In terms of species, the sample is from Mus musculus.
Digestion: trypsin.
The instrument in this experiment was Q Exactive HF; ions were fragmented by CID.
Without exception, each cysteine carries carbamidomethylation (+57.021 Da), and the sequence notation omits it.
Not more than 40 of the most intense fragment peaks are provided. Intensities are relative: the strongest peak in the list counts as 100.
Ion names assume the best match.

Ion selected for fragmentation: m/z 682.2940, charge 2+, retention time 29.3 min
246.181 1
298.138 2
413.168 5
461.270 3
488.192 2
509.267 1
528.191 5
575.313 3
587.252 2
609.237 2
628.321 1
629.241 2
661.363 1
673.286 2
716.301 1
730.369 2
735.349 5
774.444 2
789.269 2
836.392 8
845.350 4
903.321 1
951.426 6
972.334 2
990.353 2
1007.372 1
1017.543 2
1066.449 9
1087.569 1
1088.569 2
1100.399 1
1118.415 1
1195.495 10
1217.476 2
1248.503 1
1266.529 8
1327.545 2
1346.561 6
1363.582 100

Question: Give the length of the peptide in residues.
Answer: It has 12 residues.

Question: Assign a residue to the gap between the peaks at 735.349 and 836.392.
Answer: Gap: 101.043 | Match: threonine (T) | Residue mass: 101.048

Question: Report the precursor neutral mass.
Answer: Take the m/z, subtract 1.00728, multiply what remains by 2, and you get 1362.573 Da.

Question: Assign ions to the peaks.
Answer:
246.181: y2
298.138: b3
413.168: b4
461.270: y4
528.191: b5
575.313: y5
629.241: b6
673.286: precursor-18^2+
735.349: y6
789.269: b7
836.392: y7
903.321: b8
951.426: y8
972.334: b9-18
990.353: b9
1066.449: y9
1100.399: b10-18
1118.415: b10
1195.495: y10
1217.476: b11
1248.503: y11-18
1266.529: y11
1363.582: precursor

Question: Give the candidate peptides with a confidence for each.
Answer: PAEDDTCNSQVK
Reliability: high
Next best: n/a